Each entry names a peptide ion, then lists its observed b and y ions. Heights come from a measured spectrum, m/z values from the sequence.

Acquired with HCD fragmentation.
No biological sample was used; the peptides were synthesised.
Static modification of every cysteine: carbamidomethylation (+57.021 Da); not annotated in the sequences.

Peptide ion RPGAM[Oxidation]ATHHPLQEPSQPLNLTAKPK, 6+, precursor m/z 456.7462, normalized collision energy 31
491.308 (999)(y9^2) 593.301 (772)(b11^2) 244.166 (759)(y2) 488.233 (746)(b9^2) 721.852 (731)(b13^2) 481.570 (707)(b13^3)
657.330 (582)(b12^2) 438.556 (548)(b12^3) 771.472 (520)(y7) 544.345 (424)(y5) 382.220 (294)(b4) 443.298 (287)(y4)
838.399 (273)(b8) 147.113 (255)(y1) 327.875 (224)(y9^3) 975.458 (224)(b9) 513.921 (201)(b14^3) 536.759 (174)(b10^2)
657.429 (151)(y6) 884.556 (129)(y8) 442.782 (128)(y8^2) 372.261 (112)(y3) 254.161 (76)(b2) 542.932 (63)(b15^3)
395.870 (56)(b11^3) 265.131 (56)(b5^2) 529.255 (55)(b5) 386.240 (45)(y7^2) 419.703 (42)(b8^2) 351.174 (39)(b7^2)
600.292 (32)(b6) 785.414 (27)(y21^3)

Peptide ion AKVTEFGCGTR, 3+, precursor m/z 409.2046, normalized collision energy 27
550.240 (999)(y5) 333.188 (907)(y3) 493.219 (633)(y4) 529.298 (348)(b5) 247.113 (178)(y4^2) 175.119 (170)(y1)
697.309 (154)(y6) 200.139 (131)(b2) 276.167 (75)(y2) 349.158 (75)(y6^2) 275.624 (62)(y5^2) 400.255 (62)(b4)
299.208 (59)(b3) 733.388 (52)(b7) 676.366 (42)(b6) 367.198 (32)(b7^2) 265.153 (28)(b5^2) 826.351 (27)(y7)
577.785 (22)(y10^2) 927.399 (18)(y8) 338.687 (15)(b6^2) 167.098 (9)(y3^2) 464.203 (6)(y8^2) 447.213 (5)(b8^2)

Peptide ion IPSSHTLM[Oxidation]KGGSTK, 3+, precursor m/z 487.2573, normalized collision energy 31
673.840 (999)(y13^2) 625.314 (413)(y12^2) 581.798 (101)(y11^2) 449.235 (82)(y5) 538.282 (70)(y10^2) 577.330 (45)(y6)
724.366 (42)(y7) 211.144 (37)(b2) 938.498 (35)(y9) 147.113 (30)(y1) 469.752 (29)(y9^2) 837.450 (24)(y8)
362.687 (23)(y7^2) 623.315 (23)(b6) 419.229 (15)(y8^2) 248.160 (15)(y2) 312.161 (11)(b6^2) 392.214 (10)(y4)
335.193 (7)(y3) 522.267 (6)(b5) 563.290 (6)(b11^2) 1075.556 (5)(y10) 736.399 (4)(b7) 1162.589 (3)(y11)
368.703 (3)(b7^2) 606.806 (3)(b12^2)

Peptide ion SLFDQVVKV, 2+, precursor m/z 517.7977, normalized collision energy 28
834.472 (999)(y7) 201.123 (364)(b2) 246.181 (314)(y2) 687.404 (264)(y6) 572.377 (98)(y5) 345.250 (97)(y3)
417.740 (93)(y7^2) 690.346 (64)(b6) 118.086 (60)(y1) 444.318 (41)(y4) 348.192 (30)(b3) 463.219 (23)(b4)
591.277 (23)(b5) 474.282 (17)(y8^2) 947.556 (14)(y8)

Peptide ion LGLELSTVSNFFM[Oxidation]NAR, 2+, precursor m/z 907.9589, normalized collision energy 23
1002.446 (999)(y8) 1289.594 (504)(y11) 413.239 (399)(b4) 1101.515 (322)(y9) 1202.562 (275)(y10) 526.324 (255)(b5)
915.414 (218)(y7) 654.303 (206)(y5) 1402.678 (176)(y12) 813.472 (166)(b8) 801.371 (155)(y6) 507.234 (144)(y4)
613.356 (127)(b6) 360.199 (115)(y3) 175.119 (103)(y1) 284.197 (96)(b3) 714.403 (80)(b7) 900.504 (67)(b9)
1161.615 (65)(b11) 246.156 (52)(y2) 766.364 (51)(y13^2) 851.417 (47)(y15^2) 1014.547 (33)(b10) 171.113 (31)(b2)
822.906 (28)(y14^2) 701.843 (27)(y12^2) 1308.683 (23)(b12) 1531.721 (23)(y13)

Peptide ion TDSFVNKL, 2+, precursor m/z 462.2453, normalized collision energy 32
217.082 (999)(b2) 374.240 (526)(y3) 260.197 (461)(y2) 473.308 (392)(y4) 707.409 (385)(y6) 304.114 (196)(b3)
620.377 (171)(y5) 822.436 (130)(y7) 132.102 (94)(y1) 451.182 (35)(b4) 310.692 (23)(y5^2) 550.251 (21)(b5)
396.698 (13)(b7^2) 792.389 (7)(b7)

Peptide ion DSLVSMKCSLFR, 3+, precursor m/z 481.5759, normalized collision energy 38
682.334 (999)(y5) 810.429 (507)(y6) 522.303 (298)(y4) 175.119 (296)(y1) 1028.502 (295)(y8) 405.718 (251)(y6^2)
514.754 (239)(y8^2) 941.470 (153)(y7) 564.289 (146)(y9^2) 203.066 (145)(b2) 322.187 (125)(y2) 435.271 (103)(y3)
471.238 (81)(y7^2) 316.150 (23)(b3)

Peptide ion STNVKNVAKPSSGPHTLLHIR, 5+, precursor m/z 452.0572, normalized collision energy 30
657.867 (999)(y12^2) 438.914 (629)(y12^3) 609.341 (574)(y11^2) 425.262 (329)(y3) 538.346 (310)(y4) 175.119 (260)(y1)
288.203 (258)(y2) 619.027 (224)(y17^3) 565.825 (216)(y10^2) 189.087 (196)(b2) 651.430 (190)(y5) 752.478 (190)(y6)
576.329 (185)(y16^3) 814.442 (142)(b8) 644.336 (125)(b6) 535.950 (123)(b16^3) 757.434 (111)(y14^2) 481.612 (108)(y13^3)
505.291 (93)(y14^3) 530.293 (86)(b5) 424.230 (84)(b13^3) 522.309 (83)(y9^2) 493.798 (81)(y8^2) 402.198 (76)(b4)
329.535 (70)(y8^3) 376.742 (67)(y6^2) 743.405 (67)(b7) 303.130 (59)(b3) 269.677 (49)(y4^2) 213.135 (39)(y3^2)

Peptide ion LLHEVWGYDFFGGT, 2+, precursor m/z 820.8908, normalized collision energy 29
1113.536 (999)(b9) 592.345 (947)(b5) 1260.605 (899)(b10) 493.277 (595)(b4) 227.175 (566)(b2) 778.425 (518)(b6)
557.272 (408)(b9^2) 998.509 (405)(b8) 835.446 (367)(b7) 381.177 (352)(y4) 1407.673 (284)(b11) 364.234 (278)(b3)
177.087 (248)(y2) 120.066 (223)(y1) 1464.695 (136)(b12) 630.806 (105)(b10^2) 234.108 (93)(y3) 528.245 (79)(y5)
1049.436 (69)(y9) 732.851 (61)(b12^2) 704.340 (45)(b11^2) 499.758 (40)(b8^2) 863.357 (37)(y8) 643.272 (31)(y6)

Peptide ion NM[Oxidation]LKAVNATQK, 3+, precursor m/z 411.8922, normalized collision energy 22
486.795 (999)(y9^2) 561.299 (738)(y5) 447.256 (482)(y4) 560.313 (402)(y10^2) 430.253 (387)(y8^2) 376.219 (360)(y3)
262.086 (324)(b2) 574.302 (170)(b5) 731.405 (163)(y7) 281.153 (162)(y5^2) 544.282 (121)(b10^2) 673.370 (81)(b6)
394.210 (69)(b7^2) 147.113 (67)(y1) 275.171 (67)(y2) 660.367 (58)(y6) 375.170 (55)(b3) 337.189 (53)(b6^2)
224.132 (49)(y4^2) 330.687 (45)(y6^2) 503.265 (45)(b4) 429.729 (34)(b8^2) 787.413 (19)(b7) 287.655 (17)(b5^2)
252.136 (17)(b4^2) 480.253 (16)(b9^2) 188.613 (15)(y3^2) 366.206 (15)(y7^2) 859.500 (7)(y8) 858.450 (6)(b8)
959.498 (6)(b9)

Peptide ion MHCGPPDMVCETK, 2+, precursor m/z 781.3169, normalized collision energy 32
269.107 (999)(b2) 1293.527 (386)(y11) 1133.497 (346)(y10) 1076.475 (273)(y9) 429.137 (259)(b3) 715.797 (209)(y12^2)
537.234 (189)(y4) 248.160 (154)(y2) 979.422 (108)(y8) 147.113 (104)(y1) 767.343 (96)(y6) 538.741 (85)(y9^2)
486.159 (69)(b4) 795.291 (64)(b7) 636.302 (60)(y5) 1314.473 (40)(b11) 926.332 (39)(b8) 1025.400 (31)(b9)
882.370 (25)(y7)